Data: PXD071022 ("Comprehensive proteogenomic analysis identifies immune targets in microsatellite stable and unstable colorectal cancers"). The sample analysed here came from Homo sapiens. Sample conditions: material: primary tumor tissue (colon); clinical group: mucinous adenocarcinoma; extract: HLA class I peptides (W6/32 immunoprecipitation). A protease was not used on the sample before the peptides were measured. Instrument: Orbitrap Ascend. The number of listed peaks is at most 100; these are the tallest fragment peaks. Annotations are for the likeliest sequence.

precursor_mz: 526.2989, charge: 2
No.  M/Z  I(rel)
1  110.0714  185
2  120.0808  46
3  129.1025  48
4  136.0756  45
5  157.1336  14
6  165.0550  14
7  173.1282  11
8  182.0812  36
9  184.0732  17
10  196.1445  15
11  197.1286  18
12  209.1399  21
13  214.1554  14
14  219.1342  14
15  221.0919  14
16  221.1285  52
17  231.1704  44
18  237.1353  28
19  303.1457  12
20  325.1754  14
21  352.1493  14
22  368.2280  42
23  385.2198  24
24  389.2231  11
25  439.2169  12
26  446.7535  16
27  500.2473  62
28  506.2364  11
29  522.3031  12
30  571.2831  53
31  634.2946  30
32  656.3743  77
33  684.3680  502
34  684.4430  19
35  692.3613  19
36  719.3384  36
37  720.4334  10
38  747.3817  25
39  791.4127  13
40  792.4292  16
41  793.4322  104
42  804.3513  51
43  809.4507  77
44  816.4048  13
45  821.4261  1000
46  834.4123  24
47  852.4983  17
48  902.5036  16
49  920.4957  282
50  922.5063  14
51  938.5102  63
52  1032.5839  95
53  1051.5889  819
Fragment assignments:
231.1704 y_2
368.2280 y_3
385.2198 b_3
500.2473 b_4
571.2831 b_5
684.3680 b_6
821.4261 b_7
920.4957 b_8
656.3743 a_6
793.4322 a_7
1051.5889 precursor
209.1399 int HV-CO
237.1353 int HV
110.0714 H immonium
Top hit: RLDDAIHVL (0.90) / LQSNIQHVL (0.05)
Another sequence also explains some of the peaks.
Monoisotopic mass: 1050.5822 Da | Share of listed intensity explained: 77% | Cleavages seen: 6 of 8 | Order not shown by the fragments: R1-D3